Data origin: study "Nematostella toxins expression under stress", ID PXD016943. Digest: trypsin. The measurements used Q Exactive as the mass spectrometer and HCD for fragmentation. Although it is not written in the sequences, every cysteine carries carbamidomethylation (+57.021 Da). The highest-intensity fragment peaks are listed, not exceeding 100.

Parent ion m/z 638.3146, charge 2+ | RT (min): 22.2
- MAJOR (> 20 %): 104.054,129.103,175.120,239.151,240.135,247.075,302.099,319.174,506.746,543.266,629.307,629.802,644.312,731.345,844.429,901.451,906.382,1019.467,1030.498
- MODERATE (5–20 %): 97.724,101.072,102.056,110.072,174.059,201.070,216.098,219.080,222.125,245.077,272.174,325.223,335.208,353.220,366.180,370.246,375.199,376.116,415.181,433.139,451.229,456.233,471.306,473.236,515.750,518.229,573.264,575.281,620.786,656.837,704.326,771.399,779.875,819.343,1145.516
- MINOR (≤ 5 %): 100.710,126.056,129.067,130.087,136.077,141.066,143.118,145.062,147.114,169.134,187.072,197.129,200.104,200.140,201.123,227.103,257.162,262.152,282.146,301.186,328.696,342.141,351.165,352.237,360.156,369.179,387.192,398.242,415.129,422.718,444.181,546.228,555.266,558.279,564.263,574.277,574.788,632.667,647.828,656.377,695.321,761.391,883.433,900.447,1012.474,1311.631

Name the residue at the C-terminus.
Arginine, symbol R.

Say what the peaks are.
m/z 101.07: a1
m/z 102.06: imm E
m/z 175.12: y1
m/z 239.15: b2-H2O
m/z 240.14: b2-NH3
m/z 257.16: b2
m/z 352.24: b3-H2O
m/z 353.22: b3-NH3
m/z 370.25: b3
m/z 375.20: y3
m/z 574.28: y10^2
m/z 575.28: y5
m/z 629.31: p-H2O^2
m/z 629.80: p-NH3^2
m/z 704.33: y6
m/z 819.34: y7
m/z 906.38: y8
m/z 1019.47: y9

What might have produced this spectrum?
- QKISDEAEAER | firm, 99%